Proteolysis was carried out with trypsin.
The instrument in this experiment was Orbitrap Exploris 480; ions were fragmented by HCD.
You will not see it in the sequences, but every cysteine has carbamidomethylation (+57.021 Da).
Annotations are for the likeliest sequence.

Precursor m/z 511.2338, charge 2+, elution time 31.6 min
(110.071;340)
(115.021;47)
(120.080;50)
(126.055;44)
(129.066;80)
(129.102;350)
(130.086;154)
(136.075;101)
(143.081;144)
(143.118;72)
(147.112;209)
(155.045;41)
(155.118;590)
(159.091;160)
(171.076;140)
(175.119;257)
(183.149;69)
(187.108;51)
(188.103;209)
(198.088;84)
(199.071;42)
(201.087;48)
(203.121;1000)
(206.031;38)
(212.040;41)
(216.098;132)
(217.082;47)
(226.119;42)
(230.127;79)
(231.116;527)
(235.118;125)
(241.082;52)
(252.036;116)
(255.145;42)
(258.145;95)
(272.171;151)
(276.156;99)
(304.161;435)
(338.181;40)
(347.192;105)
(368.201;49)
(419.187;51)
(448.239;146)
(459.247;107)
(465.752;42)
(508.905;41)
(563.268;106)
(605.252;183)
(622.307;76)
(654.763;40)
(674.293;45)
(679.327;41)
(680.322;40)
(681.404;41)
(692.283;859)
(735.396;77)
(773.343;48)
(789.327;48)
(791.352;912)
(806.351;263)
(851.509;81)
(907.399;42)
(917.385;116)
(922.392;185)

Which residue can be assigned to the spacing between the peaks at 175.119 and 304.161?
Measured gap 129.042 versus residue mass 129.043: a match to glutamate (E).

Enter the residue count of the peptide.
Residue count: 9.

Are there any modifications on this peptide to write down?
No.

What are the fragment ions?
[(175.119, "y1"), (187.108, "internal VS"), (203.121, "a2"), (231.116, "b2"), (304.161, "y2"), (419.187, "y3"), (605.252, "y5"), (692.283, "y6"), (773.343, "y7-H2O"), (791.352, "y7"), (922.392, "y8")]

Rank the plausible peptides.
1) VMVSGEDER, 0.99

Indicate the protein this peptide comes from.
Seed biotin-containing protein SBP65 (SBP65, Q39846, Glycine max), residues 610 to 618; number of other genes with the same peptide: 1.

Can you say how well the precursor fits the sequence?
Theoretical m/z = 511.2346, thus error = -1.5 ppm.

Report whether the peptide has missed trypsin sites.
None present.